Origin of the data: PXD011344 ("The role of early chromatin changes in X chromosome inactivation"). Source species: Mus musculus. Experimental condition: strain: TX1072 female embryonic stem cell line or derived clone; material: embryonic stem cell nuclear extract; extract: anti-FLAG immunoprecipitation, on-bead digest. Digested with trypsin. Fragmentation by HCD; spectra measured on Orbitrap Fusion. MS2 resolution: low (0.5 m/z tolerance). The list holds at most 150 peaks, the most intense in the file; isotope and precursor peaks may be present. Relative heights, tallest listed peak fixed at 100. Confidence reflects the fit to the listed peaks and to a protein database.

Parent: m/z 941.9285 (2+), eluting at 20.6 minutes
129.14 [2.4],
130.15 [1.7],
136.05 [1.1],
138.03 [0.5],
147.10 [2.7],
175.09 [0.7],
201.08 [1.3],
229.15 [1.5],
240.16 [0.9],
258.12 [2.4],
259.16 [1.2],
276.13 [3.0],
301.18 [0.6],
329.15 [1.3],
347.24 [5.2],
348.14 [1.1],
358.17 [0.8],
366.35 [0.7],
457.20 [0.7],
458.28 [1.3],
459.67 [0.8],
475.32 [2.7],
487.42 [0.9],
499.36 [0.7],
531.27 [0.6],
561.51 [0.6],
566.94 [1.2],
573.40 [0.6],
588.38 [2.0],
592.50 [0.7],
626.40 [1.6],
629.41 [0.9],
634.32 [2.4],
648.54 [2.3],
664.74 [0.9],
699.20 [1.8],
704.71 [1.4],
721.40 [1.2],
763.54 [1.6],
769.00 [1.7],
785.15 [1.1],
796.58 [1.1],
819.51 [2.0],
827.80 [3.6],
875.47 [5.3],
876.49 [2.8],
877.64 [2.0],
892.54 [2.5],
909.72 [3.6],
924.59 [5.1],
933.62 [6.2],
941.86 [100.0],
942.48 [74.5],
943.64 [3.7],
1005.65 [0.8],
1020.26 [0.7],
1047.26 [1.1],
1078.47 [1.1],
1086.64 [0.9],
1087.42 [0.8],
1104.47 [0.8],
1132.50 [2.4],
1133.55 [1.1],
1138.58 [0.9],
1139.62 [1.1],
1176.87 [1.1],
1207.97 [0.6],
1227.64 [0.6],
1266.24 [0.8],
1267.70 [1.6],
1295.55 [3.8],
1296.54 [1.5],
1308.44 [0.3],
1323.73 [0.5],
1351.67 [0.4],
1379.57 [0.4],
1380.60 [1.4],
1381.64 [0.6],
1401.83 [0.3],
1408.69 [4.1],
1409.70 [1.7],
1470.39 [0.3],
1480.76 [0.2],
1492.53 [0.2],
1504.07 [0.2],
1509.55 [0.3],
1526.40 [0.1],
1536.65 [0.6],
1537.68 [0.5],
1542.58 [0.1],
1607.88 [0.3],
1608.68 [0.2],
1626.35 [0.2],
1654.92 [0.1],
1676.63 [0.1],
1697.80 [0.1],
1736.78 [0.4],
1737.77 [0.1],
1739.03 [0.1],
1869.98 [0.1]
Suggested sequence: VEEEEERCQYLQAEK (prob. 0.99)
Mods: none; Monoisotopic mass: 1881.8415 Da; Error: +0.5 ppm; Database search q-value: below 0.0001; Source protein: Myosin-9 (Myh9, Q8VDD5); Residues: 924-938; Observed mass: 1881.842 Da
Ion assignments: 347.24: y3+, 1408.69: b11+, 1295.55: b10+, 827.80: y13++, 276.13: y2+, 475.32: y4+, 147.10: y1+, 892.54: y14++, 634.32: y10++, 1132.50: b9+, 129.14: y1-H2O+, 648.54: b10++, 588.38: y5+, 699.20: y11++, 1409.70: b11+ iso1, 769.00: b12++, 1267.70: y10+, 763.54: y12++, 1296.54: b10+ iso1, 229.15: b2+, 1380.60: a11+, 458.28: y4-NH3+, 201.08: a2+, 329.15: y3-H2O+, 566.94: b9++, 1133.55: b9+ iso1, 136.05: immonium Y, 1138.58: y9+, 1104.47: a9+, 358.17: b3+, 457.20: y4-H2O+, 1536.65: b12+, 1537.68: b12+ iso1, 1736.78: b14+, 1379.57: y11-NH3+, 1607.88: b13+, 1737.77: b14+ iso1